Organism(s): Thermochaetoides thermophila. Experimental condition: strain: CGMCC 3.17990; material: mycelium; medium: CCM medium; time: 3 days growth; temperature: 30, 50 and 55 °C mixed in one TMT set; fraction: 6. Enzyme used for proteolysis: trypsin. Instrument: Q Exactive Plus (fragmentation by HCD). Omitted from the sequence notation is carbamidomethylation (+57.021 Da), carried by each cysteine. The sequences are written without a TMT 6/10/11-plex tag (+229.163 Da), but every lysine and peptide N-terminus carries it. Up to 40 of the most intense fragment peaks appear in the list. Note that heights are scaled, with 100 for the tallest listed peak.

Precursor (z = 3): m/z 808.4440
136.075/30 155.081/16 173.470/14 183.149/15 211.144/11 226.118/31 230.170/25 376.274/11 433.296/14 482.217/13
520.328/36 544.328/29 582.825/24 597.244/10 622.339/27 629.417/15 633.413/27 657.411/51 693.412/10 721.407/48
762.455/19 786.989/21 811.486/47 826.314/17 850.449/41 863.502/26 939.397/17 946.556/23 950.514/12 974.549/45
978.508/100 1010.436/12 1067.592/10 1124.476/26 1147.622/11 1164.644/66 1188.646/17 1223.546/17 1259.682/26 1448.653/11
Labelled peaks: nothing assigned
Interpretation: unassigned
Precursor neutral mass: 2422.310 Da